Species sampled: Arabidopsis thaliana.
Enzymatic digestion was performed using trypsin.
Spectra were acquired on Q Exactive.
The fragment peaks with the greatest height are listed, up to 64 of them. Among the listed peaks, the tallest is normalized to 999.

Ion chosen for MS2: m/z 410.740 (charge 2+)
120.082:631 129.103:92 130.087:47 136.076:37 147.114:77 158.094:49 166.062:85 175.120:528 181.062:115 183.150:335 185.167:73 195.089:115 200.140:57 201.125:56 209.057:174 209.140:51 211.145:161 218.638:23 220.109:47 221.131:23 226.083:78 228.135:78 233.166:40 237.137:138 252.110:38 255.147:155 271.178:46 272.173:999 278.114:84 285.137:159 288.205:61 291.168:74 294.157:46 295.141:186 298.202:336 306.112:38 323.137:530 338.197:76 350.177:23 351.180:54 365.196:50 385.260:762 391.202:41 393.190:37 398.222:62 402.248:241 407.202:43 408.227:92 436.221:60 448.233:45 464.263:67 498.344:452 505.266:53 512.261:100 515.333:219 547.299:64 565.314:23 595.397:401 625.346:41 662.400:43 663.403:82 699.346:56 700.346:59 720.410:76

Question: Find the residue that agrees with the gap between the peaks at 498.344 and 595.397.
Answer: Delta = 97.053; match: proline (P) (residue mass 97.053).

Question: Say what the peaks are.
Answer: {"y1": 175.120, "y2": 272.173, "y3": 385.260, "y4": 498.344, "y5": 595.397, "y5++": 298.202, "b2": 226.083, "b3": 323.137, "b4": 436.221, "y1-NH3": 158.094, "y2-NH3": 255.147, "b2-NH3": 209.057, "b3-NH3": 306.112, "a3": 295.141, "a4": 408.227, "int. PL-CO": 183.150, "int. PL": 211.145}

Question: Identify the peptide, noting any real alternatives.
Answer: [-17.0265]-QNPLLPR
Estimated probability: 0.99

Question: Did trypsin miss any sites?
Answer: None were missed.

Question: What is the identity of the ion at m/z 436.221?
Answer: m/z 436.221 is identified as b4, representing the first 4 residues (QNPL), charge 1+.

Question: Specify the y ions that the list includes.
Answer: y1, y2, y3, y4 and y5.

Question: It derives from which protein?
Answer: Aluminum induced protein with YGL and LRDR motifs (At3g22850, Q9LIL3), residues 61 to 67.